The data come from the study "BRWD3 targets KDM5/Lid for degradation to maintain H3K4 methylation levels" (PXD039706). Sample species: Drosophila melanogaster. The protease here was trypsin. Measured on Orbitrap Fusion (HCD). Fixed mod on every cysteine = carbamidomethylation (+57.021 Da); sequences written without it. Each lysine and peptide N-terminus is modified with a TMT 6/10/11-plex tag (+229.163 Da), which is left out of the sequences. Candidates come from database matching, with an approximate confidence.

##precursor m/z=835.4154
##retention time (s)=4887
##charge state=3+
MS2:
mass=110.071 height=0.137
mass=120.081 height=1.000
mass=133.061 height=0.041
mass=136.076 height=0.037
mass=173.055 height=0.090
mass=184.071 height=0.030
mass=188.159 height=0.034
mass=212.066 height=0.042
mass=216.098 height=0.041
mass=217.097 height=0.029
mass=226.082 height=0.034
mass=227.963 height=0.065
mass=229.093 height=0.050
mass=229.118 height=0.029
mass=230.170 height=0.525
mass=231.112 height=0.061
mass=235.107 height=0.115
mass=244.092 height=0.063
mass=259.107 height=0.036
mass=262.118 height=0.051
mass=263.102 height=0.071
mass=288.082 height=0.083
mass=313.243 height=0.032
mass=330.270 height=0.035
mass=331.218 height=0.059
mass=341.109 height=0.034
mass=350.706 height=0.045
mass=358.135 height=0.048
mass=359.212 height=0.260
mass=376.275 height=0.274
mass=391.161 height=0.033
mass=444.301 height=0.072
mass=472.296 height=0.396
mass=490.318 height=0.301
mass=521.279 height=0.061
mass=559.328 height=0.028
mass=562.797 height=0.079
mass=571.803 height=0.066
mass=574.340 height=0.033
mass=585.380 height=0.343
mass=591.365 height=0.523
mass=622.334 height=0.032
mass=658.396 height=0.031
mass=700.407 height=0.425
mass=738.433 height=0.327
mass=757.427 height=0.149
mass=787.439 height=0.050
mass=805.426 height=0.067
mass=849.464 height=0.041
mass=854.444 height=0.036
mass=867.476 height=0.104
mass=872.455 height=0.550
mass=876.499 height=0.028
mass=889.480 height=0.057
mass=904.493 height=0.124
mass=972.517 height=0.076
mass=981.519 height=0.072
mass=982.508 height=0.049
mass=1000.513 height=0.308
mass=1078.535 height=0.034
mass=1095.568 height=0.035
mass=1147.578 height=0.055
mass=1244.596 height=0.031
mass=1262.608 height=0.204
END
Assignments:
immonium F	120.08
b6	872.46
tag ion	230.17
y3	591.37
b4	700.41
b2	472.30
b3	585.38
y4	738.43
b7	1000.51
y2	490.32
y1	376.28
b1	359.21
b9	1262.61
b5	757.43
int FD-CO	235.11
y5	867.48
int DG	173.06
int DGD	288.08
a7	972.52
y6	981.52
a2	444.30
int FD	263.10
int DQ	244.09
a1	331.22
b8	1147.58
int FN	262.12
int NN	229.09
b7-H2O	982.51
int NNE	358.14
int TN	216.10
y5-H2O	849.46
b6-H2O	854.44
y7	1095.57
y7-NH3	1078.54
int DQF	391.16
y3-NH3	574.34
b9-H2O	1244.60
int LD	229.12
Sequences that fit:
1) EILDGDQFDFNNEFTNK | 99%
Mods: only the fixed ones
Calculated mass: 2503.2273 Da
Error: -1.2 ppm
Backbone bonds with an ion: 16 of 16
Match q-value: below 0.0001
Protein match: Cullin-4A (Cul4, Q5BI50)
Position in protein: 709-725
Organism: Drosophila melanogaster
Observed mass: 2503.224 Da
Order not fixed by the main ion series: none